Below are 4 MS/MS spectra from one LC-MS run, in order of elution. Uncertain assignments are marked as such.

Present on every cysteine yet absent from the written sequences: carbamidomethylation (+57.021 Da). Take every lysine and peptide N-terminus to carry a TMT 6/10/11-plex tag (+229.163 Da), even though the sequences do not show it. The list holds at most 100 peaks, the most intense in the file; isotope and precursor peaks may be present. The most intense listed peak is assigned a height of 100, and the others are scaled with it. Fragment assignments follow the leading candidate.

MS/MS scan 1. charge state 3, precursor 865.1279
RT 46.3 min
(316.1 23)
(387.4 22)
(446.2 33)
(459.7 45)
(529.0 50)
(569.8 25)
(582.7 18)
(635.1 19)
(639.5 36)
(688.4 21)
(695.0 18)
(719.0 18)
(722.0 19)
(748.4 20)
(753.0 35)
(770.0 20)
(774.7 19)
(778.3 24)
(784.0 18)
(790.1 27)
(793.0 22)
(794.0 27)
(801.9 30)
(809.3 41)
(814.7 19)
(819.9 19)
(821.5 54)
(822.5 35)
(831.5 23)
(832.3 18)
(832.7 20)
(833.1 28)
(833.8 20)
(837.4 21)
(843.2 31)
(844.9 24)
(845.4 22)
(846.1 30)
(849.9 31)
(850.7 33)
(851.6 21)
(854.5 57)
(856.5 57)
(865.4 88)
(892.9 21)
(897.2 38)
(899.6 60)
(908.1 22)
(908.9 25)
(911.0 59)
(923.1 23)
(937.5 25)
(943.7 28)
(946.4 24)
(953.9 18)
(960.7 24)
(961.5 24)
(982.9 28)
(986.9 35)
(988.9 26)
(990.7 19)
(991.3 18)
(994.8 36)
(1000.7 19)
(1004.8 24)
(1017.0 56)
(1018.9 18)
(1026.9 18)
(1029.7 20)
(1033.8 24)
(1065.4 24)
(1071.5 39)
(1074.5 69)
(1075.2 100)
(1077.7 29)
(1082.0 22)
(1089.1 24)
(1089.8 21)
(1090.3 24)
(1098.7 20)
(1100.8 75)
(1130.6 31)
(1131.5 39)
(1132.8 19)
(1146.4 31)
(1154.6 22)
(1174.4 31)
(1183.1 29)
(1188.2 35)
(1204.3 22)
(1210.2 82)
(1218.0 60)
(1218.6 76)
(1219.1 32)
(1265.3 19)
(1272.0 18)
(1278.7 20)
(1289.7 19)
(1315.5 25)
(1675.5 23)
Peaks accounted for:
446.2,y4
639.5,y9^2
845.4,y13^2
1089.8,y17^2
1315.5,b10
1017.0,b14^2
1074.5,b15^2 +D
1174.4,b17^2 +LS
387.4,a2
316.1,y3-NH3 or a1
1130.6,b8 or b16^2
What it could be: {"NANSTWLNGQPFDKDLSAR as its M+1 isotope": 0.20, "NANSTWLN[+0.9840]GQPFDKDLSAR": 0.15, "N[+0.9840]ANSTWLNGQPFDKDLSAR": 0.05}

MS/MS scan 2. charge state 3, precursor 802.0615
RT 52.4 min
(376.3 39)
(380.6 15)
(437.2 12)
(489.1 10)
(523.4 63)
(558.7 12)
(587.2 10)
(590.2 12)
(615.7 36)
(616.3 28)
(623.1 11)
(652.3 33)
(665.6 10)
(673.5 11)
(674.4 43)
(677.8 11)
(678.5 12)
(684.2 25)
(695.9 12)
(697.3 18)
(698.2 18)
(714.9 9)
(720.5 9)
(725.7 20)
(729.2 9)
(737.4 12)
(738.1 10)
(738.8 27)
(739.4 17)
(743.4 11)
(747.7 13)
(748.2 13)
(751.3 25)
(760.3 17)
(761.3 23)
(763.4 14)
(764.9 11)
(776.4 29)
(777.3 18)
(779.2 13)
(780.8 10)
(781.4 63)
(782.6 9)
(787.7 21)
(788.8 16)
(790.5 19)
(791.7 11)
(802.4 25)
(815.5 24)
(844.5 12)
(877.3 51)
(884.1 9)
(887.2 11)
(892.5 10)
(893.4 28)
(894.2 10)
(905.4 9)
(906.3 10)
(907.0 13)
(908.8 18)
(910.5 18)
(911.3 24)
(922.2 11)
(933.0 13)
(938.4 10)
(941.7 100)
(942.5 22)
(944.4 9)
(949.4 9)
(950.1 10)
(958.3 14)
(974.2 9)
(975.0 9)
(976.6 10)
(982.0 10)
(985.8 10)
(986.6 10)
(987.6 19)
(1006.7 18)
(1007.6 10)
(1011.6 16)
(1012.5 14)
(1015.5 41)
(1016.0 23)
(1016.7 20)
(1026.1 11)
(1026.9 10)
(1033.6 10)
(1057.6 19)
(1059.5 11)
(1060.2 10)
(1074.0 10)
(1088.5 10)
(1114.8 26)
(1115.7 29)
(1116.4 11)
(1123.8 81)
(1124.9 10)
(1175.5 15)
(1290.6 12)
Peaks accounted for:
376.3,y1 +K
523.4,y2 +F
652.3,y3 +E
781.4,y4 +E
910.5,y5 +E
1011.6,y6 +T
760.3,b4
986.6,b6 +LL
1115.7,b7 +E
615.7,b8^2 +D
697.3,b9^2 +Y
748.2,b10^2 +T
877.3,b12^2 +EE
941.7,b13^2 +E
What it could be: {"YDN[+0.9840]HLLEDYTEEEFK": 0.95}
Mods: deamidation on N3 | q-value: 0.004 | From protein: Ribonucleoside-diphosphate reductase 1 subunit alpha (nrdA, P00452) | Organism: Escherichia coli | Residues whose order the peaks leave open: Y1-H4

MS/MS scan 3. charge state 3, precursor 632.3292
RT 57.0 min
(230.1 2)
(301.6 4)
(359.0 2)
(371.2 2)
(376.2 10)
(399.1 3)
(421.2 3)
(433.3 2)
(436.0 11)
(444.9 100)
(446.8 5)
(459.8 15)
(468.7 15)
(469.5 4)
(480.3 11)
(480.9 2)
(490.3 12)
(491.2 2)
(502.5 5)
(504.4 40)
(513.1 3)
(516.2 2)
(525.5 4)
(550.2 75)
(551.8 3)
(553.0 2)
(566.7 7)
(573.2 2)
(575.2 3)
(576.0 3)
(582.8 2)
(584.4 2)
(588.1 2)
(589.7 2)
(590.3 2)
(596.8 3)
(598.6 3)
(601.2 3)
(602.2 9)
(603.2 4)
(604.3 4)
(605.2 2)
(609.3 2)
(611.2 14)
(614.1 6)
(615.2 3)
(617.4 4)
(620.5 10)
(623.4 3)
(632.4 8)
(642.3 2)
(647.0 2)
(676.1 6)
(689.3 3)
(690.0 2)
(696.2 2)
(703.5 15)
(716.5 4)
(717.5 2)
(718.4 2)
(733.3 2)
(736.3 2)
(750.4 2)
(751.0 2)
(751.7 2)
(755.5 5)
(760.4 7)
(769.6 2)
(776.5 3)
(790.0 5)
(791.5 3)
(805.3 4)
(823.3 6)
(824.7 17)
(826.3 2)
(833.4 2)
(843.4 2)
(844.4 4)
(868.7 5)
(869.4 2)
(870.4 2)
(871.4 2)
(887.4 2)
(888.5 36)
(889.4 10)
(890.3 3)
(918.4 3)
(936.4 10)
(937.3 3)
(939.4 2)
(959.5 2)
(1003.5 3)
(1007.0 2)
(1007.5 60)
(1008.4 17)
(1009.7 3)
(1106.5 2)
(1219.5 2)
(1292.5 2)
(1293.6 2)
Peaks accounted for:
376.2,y1 +K
490.3,y2 +N
888.5,y5 +PDW
444.9,y5^2
959.5,y6 +A
480.3,y6^2
823.3,b5
936.4,b6 +L
468.7,b6^2
1007.5,b7 +A
504.4,b7^2
1219.5,b9 +PD
703.5,b10^2 +W
760.4,b11^2 +N
870.4,y5-H2O
805.3,b5-H2O
918.4,b6-H2O
459.8,b6-H2O^2
491.2,y2 iso1
889.4,y5 iso1
937.3,b6 iso1
1008.4,b7 iso1
What it could be: {"DFEDSLAPDWNK": 0.99}
Mods: only the fixed ones | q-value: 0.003 | From protein: Malate synthase A (aceB, P08997) | Organism: Escherichia coli | Residues whose order the peaks leave open: D1-S5, P8-D9

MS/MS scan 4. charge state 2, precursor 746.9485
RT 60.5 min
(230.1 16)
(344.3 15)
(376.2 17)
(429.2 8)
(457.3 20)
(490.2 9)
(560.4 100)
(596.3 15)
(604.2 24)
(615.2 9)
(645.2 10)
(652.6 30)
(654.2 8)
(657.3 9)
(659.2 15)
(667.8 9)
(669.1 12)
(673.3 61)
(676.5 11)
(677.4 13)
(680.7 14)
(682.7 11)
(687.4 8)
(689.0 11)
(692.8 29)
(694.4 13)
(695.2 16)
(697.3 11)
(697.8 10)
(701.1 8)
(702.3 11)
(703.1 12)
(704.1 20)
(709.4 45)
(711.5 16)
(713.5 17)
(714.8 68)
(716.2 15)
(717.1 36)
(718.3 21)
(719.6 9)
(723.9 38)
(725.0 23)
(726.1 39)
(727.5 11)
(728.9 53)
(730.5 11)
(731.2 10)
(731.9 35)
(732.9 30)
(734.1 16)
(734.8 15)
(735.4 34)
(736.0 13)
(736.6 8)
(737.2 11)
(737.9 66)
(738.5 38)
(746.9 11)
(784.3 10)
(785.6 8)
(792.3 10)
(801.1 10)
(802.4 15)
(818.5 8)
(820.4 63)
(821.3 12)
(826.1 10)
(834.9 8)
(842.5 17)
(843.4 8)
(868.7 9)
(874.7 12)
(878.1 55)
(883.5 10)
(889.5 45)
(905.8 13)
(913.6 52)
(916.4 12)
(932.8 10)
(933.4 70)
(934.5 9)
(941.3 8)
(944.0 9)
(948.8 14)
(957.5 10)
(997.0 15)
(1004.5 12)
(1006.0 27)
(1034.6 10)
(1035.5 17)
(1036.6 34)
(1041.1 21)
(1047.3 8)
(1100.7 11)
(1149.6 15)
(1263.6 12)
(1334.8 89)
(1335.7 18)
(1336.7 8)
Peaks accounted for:
376.2,y1 +K
560.4,y3 +PS
673.3,y4 +L
889.5,y6 +SE
1036.6,y7 +F
1149.6,y8 +I
344.3,b1 +N
457.3,b2 +I
604.2,b3 +F
820.4,b5 +SE
933.4,b6 +L
916.4,b6-NH3
429.2,a2
802.4,y5 or b5-H2O
737.9,precursor-H2O^2
821.3,b5 iso1
934.5,b6 iso1
What it could be: {"NIFSELPSK": 0.50, "NLFSELPSK": 0.50}

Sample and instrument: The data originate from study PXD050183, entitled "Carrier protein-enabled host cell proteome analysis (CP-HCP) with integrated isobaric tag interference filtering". The analysed material came from Escherichia coli. The sample: strain: DH5-alpha; material: cell lysate digest; medium: LB broth. The protease here was trypsin. The mass spectrometer used was Orbitrap Fusion, with CID as the fragmentation method. MS2 resolution: low (0.5 m/z tolerance).